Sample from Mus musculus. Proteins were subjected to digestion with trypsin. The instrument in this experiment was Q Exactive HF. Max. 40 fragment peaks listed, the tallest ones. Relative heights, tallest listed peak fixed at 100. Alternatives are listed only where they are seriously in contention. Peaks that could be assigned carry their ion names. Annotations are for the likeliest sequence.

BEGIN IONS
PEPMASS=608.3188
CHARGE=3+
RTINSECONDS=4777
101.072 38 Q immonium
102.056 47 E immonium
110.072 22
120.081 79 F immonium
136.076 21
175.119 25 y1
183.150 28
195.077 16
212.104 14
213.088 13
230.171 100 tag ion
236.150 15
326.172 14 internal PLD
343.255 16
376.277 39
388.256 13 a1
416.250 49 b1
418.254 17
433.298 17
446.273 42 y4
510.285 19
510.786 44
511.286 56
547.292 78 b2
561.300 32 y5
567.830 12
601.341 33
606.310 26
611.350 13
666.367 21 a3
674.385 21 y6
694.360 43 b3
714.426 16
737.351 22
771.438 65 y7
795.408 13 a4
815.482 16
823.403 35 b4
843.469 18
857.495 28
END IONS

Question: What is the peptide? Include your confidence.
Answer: [TMT6plex]-WMFETQPLDTLGR
Probability correct: 0.99

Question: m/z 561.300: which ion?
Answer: The identity of the m/z 561.300 peak is y5: the last 5 residues (DTLGR), charge 1+.

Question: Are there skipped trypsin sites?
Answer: There are none.

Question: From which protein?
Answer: Xin actin-binding repeat-containing protein 1 (Xirp1, O70373), residues 518 to 530.

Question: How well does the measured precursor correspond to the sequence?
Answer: With a calculated m/z of 608.3168, the error comes to +3.2 ppm.